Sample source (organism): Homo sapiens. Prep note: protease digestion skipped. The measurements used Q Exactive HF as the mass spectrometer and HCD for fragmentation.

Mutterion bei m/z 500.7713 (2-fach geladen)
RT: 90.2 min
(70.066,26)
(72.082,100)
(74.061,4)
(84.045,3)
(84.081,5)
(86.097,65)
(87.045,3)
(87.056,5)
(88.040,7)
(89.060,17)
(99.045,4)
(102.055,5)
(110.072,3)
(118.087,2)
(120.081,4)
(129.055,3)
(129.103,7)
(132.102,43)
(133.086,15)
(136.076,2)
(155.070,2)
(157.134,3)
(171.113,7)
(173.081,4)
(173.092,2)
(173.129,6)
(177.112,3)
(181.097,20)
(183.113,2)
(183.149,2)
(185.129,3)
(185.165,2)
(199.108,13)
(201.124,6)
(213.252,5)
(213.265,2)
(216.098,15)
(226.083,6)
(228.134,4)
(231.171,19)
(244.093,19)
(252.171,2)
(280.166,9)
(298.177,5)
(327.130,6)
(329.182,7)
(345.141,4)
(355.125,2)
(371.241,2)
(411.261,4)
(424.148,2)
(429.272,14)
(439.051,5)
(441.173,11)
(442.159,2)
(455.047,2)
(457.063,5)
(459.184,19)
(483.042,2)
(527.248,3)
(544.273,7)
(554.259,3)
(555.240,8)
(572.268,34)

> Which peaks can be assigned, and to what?
70.066 is imm. P, 72.082 is imm. V, 74.061 is imm. T, 84.045 is imm. E-H2O, 86.097 is imm. L/I, 87.056 is a1, 102.055 is imm. E, 132.102 is y1, 171.113 is int. PT-CO, 173.129 is int. TV-CO, 181.097 is int. PT-H2O, 183.113 is int. TV-H2O, 199.108 is int. PT, 201.124 is int. TV, 216.098 is a2, 226.083 is b2-H2O, 228.134 is int. NI, 231.171 is y2, 244.093 is b2, 280.166 is int. PTV-H2O, 298.177 is int. PTV, 327.130 is b3-H2O, 329.182 is int. TNI, 345.141 is b3, 411.261 is y4-H2O, 429.272 is y4, 441.173 is b4-H2O, 442.159 is b4-NH3, 459.184 is b4, 544.273 is a5, 554.259 is b5-H2O, 555.240 is b5-NH3, 572.268 is b5

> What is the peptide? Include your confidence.
NETNIPTVL
Reliability: 0.99